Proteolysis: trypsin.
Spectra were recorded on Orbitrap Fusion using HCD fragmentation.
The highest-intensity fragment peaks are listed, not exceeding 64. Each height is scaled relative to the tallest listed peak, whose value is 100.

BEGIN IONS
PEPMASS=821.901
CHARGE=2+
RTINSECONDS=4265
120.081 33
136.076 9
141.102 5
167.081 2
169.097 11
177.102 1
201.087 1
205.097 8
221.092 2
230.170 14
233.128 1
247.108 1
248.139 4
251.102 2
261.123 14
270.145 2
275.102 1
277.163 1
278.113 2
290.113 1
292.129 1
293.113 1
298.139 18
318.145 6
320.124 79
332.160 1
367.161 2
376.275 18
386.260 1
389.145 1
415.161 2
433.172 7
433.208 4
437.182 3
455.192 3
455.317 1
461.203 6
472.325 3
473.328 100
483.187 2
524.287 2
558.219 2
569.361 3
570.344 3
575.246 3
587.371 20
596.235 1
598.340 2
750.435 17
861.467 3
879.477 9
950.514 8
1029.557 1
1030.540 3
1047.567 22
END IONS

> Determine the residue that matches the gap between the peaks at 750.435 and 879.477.
Gap 129.042: glutamate (E), residue mass 129.043.

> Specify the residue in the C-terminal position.
Residue: lysine (K).

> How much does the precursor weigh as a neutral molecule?
In daltons, 1641.787, from (m/z − 1.00728) × 2.

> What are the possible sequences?
(+42.01)-AFGDYPAEYNPK(+229.16) 0.99

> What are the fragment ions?
473.328 -> y2 | 320.124 -> int(FGD) | 120.081 -> immonium F | 1047.567 -> y7 | 587.371 -> y3 | 376.275 -> y1 | 298.139 -> int(PAE) | 750.435 -> y4 | 230.170 -> cleaved tag | 261.123 -> b2 | 169.097 -> int(PA) | 136.076 -> immonium Y | 879.477 -> y5 | 950.514 -> y6 | 205.097 -> int(FG) | 433.172 -> b4 | 461.203 -> int(YPAE) | 318.145 -> b3 | 141.102 -> int(PA-CO) | 575.246 -> int(PAEYN) | 570.344 -> y3-NH3 | 1030.540 -> y7-NH3 | 569.361 -> y3-H2O | 861.467 -> y5-H2O | 278.113 -> int(YN) | 524.287 -> y7++ | 483.187 -> int(FGDY) | 415.161 -> b4-H2O | 201.087 -> int(AE) | 177.102 -> int(FG-CO) | 455.317 -> y2-H2O | 293.113 -> int(EY) | 332.160 -> int(YPA) | 233.128 -> a2 | 1029.557 -> y7-H2O | 275.102 -> int(EY-H2O) | 596.235 -> b5

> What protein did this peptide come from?
Putative ATP synthase subunit f, mitochondrial (ATPsynF, Q9W141), residues 2 to 13; the same sequence is also encoded elsewhere (other genes: 1).